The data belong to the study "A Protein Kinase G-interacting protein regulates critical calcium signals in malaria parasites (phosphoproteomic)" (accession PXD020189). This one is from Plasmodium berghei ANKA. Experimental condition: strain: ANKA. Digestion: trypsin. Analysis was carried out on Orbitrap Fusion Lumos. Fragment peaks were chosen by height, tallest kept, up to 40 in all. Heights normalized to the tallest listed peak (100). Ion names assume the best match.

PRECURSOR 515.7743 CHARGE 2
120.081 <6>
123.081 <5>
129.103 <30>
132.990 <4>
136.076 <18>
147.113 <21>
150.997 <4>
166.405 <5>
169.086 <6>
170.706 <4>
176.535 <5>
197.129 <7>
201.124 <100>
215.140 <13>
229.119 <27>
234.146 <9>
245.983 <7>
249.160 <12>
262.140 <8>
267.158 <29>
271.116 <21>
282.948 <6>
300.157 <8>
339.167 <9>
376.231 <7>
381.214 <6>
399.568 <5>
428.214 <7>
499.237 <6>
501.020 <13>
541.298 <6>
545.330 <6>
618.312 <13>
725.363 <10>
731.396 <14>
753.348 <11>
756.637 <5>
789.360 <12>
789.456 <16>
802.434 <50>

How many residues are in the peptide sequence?
A total of 9 residues.

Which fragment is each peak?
[(147.113, "y1"), (262.140, "y2"), (618.312, "y5"), (731.396, "y6"), (802.434, "y7"), (229.119, "b2"), (300.157, "b3"), (129.103, "y1-H2O"), (201.124, "a2"), (428.214, "int(ALDQ)")]

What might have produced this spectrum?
{"DIALDQIDK": "very strong"}

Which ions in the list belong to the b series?
b2 and b3.

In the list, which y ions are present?
y1, y2, y5, y6 and y7.